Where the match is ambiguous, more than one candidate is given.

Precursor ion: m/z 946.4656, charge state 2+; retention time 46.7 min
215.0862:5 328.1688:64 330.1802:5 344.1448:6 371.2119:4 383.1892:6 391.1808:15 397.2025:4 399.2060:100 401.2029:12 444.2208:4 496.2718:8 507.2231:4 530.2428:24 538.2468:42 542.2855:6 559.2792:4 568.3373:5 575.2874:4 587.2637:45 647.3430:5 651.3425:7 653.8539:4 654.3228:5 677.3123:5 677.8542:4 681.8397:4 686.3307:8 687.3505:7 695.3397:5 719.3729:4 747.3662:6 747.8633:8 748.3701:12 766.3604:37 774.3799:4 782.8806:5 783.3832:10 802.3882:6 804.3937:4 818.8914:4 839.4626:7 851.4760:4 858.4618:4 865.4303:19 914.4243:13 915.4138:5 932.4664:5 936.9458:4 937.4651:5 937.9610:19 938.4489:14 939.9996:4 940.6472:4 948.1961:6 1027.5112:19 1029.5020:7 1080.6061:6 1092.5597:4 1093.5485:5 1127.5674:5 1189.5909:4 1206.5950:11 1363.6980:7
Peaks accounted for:
y(3): 391.1808
y(4): 538.2468
y(5): 651.3425
y(6): 766.3604
y(7): 865.4303
y(9): 1092.5597
y(10): 1206.5950
y(12)(2+): 681.8397
y(13)(2+): 747.3662
y(14)(2+): 782.8806
b(2): 215.0862
b(3): 328.1688
b(4): 399.2060
b(5): 530.2428
b(6): 587.2637
b(7): 686.3307
b(9): 914.4243
b(10): 1027.5112
y(10)-17: 1189.5909
y(14)-17(2+): 774.3799
a(4): 371.2119
parent-18(2+): 937.4651
parent-17(2+): 937.9610
y(13)(2+) M+1: 747.8633
y(13)(2+) M+2: 748.3701
Best match: [+26.0157]-MGLAMGVNNLVDIFDEK - 90%
PTMs: an acetaldehyde adduct on the N-terminus
Theoretical neutral mass: 1890.9220 Da
Mass error: -2.8 ppm
Share of listed intensity explained: 69%
Bond coverage: 13 of 16
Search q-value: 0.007

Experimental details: organism=Flavobacterium sp. F52. Sample conditions: strain: DSM2064 (UW101); material: whole cells; medium: minimal A medium with glucose. Proteolysis was carried out with trypsin. The instrument in this experiment was Orbitrap Fusion.